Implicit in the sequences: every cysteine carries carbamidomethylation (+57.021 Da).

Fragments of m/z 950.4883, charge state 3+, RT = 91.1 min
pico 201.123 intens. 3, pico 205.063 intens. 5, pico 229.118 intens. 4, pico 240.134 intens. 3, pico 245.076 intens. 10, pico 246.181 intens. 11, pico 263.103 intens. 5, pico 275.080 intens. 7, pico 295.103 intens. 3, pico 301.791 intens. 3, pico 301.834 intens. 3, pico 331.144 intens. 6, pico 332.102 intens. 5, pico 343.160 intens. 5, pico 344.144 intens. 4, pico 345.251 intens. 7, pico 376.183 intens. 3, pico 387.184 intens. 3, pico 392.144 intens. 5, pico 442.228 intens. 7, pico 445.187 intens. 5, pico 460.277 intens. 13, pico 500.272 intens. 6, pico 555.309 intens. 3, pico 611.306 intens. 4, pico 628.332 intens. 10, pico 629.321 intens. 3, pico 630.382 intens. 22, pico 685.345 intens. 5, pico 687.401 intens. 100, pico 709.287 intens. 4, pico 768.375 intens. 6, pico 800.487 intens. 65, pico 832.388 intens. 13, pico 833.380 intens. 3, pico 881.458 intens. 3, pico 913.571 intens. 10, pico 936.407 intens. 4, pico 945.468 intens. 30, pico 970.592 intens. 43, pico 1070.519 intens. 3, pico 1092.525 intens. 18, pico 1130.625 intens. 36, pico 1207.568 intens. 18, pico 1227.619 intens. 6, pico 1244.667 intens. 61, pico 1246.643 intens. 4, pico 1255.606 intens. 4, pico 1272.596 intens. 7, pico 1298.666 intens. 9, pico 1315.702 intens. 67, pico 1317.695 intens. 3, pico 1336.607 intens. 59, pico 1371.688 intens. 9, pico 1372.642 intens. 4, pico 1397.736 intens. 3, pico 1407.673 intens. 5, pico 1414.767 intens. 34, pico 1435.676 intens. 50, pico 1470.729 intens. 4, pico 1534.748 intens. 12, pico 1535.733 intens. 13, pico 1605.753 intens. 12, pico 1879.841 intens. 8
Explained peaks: y2 +VK = 246.181, y3 +V = 345.251, y4 +D = 460.277, y6 +GL = 630.382, y7 +G = 687.401, y8 +L = 800.487, y9 +L = 913.571, y10 +G = 970.592, y11 +C = 1130.625, y12 +N = 1244.667, y13 +A = 1315.702, y14 +V = 1414.767, b3 +KEE = 387.184, b4 +L = 500.272, b5 +Q = 628.332, b6 +G = 685.345, b7 +M[Oxidation] = 832.388, b8 +I = 945.468, b9 +F = 1092.525, b10 +D = 1207.568, b11 +E = 1336.607, b12 +V = 1435.676, b13 +V = 1534.748, b16 +ANC = 1879.841, y13-NH3 = 1298.666, y14-NH3 = 1397.736, b2-H2O = 240.134, b5-NH3 = 611.306, a12 = 1407.673, internal EV-CO = 201.123, internal GM[Oxidation] = 205.063, internal EV = 229.118, internal DE = 245.076, internal FD = 263.103, internal NC = 275.080, internal CGL = 331.144, internal NCG = 332.102, internal GGLD = 343.160, internal DEV = 344.144, internal IFD = 376.183, internal FDE = 392.144, internal VANC = 445.187
Candidates, best first:
1. KEELQGM[Oxidation]IFDEVVANCGLLGGLDVVK (confidence 99%)
Modifications: oxidation on M7; Molecular formula: C124H205N31O41S2; Calculated mass: 2848.4351 Da; Precursor error: +2.8 ppm; Bonds covered: 21 of 25; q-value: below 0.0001; Protein match: CFEM domain-containing protein (SMACR_08019, A0A8S8ZT60); Neutral mass: 2848.443 Da

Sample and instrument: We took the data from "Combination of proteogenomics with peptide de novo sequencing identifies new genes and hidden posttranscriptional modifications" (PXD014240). The sample analysed here came from Sordaria macrospora. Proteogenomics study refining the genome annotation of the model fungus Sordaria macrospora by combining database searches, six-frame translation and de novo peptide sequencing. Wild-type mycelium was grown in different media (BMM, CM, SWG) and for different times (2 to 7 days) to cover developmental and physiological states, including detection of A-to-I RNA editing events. Conditions of this sample: strain: R19027 (wild type); genotype: wild type; genome: PRJNA391581; material: mycelium; time: 7 days; medium: BMM liquid medium; method: trypsin digestion, pH 8. Proteins were cut into peptides with trypsin.